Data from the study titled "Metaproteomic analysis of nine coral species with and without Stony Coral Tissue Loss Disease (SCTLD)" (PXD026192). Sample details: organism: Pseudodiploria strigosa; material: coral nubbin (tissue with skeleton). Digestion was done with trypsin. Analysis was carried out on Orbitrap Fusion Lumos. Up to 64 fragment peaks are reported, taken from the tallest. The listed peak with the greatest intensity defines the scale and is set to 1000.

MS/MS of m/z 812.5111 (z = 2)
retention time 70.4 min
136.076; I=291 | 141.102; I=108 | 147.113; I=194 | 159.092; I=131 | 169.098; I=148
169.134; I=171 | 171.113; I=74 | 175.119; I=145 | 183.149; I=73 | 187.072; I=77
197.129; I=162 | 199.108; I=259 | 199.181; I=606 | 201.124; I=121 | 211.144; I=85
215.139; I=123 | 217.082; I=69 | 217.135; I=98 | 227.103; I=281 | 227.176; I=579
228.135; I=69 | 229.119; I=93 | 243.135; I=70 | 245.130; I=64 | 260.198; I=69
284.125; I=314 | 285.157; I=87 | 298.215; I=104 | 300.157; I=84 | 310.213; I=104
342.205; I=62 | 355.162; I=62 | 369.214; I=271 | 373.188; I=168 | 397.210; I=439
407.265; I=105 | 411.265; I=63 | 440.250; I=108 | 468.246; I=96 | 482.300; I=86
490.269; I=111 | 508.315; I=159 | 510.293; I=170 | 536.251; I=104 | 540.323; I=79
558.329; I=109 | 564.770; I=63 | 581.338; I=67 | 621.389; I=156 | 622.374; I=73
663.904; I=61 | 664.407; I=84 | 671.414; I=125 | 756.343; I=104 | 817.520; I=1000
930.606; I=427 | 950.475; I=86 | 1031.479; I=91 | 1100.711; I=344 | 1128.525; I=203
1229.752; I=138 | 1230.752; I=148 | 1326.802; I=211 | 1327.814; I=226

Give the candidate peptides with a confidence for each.
LIAPEGIIPVLTFLK - confident

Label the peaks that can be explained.
y1: 147.113
y2: 260.198
y3: 407.265
y4: 508.315
y7: 817.520
y8: 930.606
y10: 1100.711
y11: 1229.752
y12: 1326.802
y12++: 663.904
b2: 227.176
b3: 298.215
b6: 581.338
a2: 199.181
int PEG: 284.125
int EGI: 300.157
int IPV: 310.213
int APEG: 355.162
int PEGI: 397.210
int PEGII: 510.293
int PVLTF: 558.329
int PVLTFL: 671.414
y12++ M+1: 664.407
y11 M+1: 1230.752
y12 M+1: 1327.814